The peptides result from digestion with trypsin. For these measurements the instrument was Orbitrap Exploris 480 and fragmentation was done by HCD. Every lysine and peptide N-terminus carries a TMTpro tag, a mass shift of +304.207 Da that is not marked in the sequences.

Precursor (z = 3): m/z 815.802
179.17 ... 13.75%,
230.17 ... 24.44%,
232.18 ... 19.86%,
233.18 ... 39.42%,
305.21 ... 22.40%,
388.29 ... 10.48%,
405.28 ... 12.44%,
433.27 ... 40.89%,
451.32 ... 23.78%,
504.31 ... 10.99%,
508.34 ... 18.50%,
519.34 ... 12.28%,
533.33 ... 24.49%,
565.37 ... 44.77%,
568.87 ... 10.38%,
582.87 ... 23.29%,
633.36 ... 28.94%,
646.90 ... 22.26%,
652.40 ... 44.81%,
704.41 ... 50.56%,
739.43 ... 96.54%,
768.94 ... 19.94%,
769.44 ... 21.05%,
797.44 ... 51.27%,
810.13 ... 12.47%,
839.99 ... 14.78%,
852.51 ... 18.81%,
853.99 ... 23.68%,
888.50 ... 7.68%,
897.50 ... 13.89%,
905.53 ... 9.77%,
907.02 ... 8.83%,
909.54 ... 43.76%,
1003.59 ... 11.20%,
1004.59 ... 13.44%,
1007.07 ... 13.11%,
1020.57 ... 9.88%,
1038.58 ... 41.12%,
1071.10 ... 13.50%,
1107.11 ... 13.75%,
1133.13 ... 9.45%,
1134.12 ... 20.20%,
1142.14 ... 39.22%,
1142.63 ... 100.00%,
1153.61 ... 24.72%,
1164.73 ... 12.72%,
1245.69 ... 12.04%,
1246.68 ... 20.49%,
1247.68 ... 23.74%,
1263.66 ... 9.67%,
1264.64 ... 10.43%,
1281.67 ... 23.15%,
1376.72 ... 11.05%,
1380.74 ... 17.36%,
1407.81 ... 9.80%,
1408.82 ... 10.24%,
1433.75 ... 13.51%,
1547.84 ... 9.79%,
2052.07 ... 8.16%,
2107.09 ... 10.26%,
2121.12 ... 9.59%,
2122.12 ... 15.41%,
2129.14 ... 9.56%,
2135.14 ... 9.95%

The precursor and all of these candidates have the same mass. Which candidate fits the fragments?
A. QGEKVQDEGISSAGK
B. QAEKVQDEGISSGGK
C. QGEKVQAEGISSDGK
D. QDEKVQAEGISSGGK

(B)

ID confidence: high
Peak annotations:
mz,ion
451.32,y1
508.34,y2
565.37,y3
652.40,y4
739.43,y5
852.51,y6
909.54,y7
1038.58,y8
1153.61,y9
1281.67,y10
1380.74,y11
907.02,y12²⁺
1007.07,y14²⁺
433.27,b1
504.31,b2
633.36,b3
533.33,b4²⁺
1164.73,b5
582.87,b5²⁺
646.90,b6²⁺
1407.81,b7
704.41,b7²⁺
768.94,b8²⁺
797.44,b9²⁺
853.99,b10²⁺
897.50,b11²⁺
1020.57,y8-H2O
1263.66,y10-H2O
1264.64,y10-NH3
888.50,b11-H2O²⁺
405.28,a1
810.13,prec-NH3³⁺
305.21,cleaved tag
769.44,b8²⁺ M+1
1408.82,b7 M+1